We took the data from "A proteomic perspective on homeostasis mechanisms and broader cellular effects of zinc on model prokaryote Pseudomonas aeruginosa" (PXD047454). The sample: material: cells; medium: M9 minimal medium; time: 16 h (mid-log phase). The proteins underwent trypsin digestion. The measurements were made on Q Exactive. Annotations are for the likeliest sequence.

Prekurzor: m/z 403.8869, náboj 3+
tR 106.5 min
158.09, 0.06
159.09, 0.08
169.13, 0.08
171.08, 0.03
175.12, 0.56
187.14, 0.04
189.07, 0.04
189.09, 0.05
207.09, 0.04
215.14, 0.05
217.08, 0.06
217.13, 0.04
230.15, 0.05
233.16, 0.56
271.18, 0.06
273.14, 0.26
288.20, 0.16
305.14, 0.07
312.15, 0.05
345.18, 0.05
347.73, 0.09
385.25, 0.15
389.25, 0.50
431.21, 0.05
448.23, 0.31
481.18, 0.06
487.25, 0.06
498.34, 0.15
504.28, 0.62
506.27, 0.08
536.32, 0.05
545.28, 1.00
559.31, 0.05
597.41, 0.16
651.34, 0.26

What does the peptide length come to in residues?
10 residues long.

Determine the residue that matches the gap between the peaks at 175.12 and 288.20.
Observed difference: 113.08. Matching residue: leucine or isoleucine (L/I). Residue mass: 113.08.

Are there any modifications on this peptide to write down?
No, none to report.

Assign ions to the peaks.
504.28 y4; 175.12 y1; 389.25 y3; 651.34 y5; 288.20 y2; 271.18 y2-NH3; 217.08 internal DT; 158.09 y1-NH3; 487.25 y4-NH3; 345.18 b3; 559.31 b5; 230.15 b2; 189.09 internal DT-CO; 215.14 internal TL; 187.14 internal TL-CO

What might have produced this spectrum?
TKDTLFDTLR
Chance of being right: 99%

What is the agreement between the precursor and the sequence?
The m/z calculates to 403.8873, so the error is -1.0 ppm.

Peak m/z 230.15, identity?
m/z 230.15: b2, the first 2 residues (TK), charge 1+.